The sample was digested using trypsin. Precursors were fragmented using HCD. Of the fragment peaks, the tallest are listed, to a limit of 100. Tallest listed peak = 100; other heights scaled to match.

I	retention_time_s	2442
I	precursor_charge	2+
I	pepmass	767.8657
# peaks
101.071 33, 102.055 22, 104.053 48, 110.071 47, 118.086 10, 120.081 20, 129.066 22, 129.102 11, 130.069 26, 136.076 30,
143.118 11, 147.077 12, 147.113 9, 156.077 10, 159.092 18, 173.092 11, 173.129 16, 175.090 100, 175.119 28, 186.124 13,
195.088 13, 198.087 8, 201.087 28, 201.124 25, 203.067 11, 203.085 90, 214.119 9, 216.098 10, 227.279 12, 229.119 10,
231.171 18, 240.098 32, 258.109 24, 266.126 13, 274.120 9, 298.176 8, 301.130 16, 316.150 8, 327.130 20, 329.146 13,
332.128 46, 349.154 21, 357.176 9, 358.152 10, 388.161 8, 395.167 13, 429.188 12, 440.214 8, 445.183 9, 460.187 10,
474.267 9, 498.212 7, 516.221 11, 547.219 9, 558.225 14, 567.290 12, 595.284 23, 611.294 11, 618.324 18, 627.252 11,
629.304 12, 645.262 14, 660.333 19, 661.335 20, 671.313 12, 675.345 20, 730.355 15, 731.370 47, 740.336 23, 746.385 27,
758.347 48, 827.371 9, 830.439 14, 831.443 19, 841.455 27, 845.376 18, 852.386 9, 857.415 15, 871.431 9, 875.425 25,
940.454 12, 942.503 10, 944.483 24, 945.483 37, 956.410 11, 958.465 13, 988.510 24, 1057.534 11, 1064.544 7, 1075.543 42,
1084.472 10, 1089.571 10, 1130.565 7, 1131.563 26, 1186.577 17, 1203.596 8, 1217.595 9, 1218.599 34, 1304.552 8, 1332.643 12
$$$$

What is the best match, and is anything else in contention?
- MAEQSLEAGHYSLV: 0.99

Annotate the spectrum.
101.071 imm(Q); 102.055 imm(E); 104.053 imm(M); 110.071 imm(H); 118.086 y1+; 136.076 imm(Y); 175.090 a2+; 203.085 b2+; 231.171 y2+; 240.098 internal EAG-H2O; 258.109 internal EAG; 266.126 internal AGH; 329.146 internal AEQ; 332.128 b3+; 358.152 internal GHY; 388.161 internal HYS; 395.167 internal EAGH; 429.188 internal AGHY; 445.183 internal GHYS; 460.187 b4+; 547.219 b5+; 618.324 y5+; 675.345 y6+; 746.385 y7+; 857.415 y8-H2O+; 875.425 y8+; 988.510 y9+; 1057.534 y10-H2O+; 1075.543 y10+; 1186.577 y11-NH3+; 1203.596 y11+; 1304.552 b12+; 1332.643 y12+